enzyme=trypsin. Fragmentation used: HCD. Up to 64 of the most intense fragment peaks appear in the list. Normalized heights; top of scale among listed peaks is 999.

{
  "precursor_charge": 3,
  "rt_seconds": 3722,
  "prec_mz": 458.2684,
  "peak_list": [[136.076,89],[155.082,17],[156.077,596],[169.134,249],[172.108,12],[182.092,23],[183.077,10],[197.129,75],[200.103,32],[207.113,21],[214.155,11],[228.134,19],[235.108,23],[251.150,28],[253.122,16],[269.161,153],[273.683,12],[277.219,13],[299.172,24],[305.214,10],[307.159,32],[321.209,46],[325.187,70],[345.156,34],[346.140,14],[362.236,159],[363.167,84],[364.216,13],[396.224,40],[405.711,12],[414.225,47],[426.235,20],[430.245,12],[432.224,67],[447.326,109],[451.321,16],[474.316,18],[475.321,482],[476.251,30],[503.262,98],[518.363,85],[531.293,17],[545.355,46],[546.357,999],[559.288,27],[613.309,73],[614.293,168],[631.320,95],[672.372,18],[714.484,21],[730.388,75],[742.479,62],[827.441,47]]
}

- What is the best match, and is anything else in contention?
  [TMTpro]-GLAPVQAYLH, probability 0.99

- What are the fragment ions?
  - immonium Y, 136.076
- y1, 156.077
- PV-CO internal, 169.134
- QA-CO internal, 172.108
- PV internal, 197.129
- QA internal, 200.103
- AY-CO internal, 207.113
- VQ internal, 228.134
- AY internal, 235.108
- y2-H2O, 251.150
- y2, 269.161
- VQA internal, 299.172
- cleaved tag, 305.214
- PVQ internal, 325.187
- b1, 362.236
- QAY internal, 363.167
- APVQ internal, 396.224
- y7-NH3 2+, 405.711
- y7 2+, 414.225
- y3, 432.224
- a2, 447.326
- b2, 475.321
- QAYL internal, 476.251
- y4, 503.262
- a3, 518.363
- b3, 546.357
- PVQAY internal, 559.288
- y5-NH3, 614.293
- y5, 631.320
- PVQAYL internal, 672.372
- a5, 714.484
- y6, 730.388
- b5, 742.479
- y7, 827.441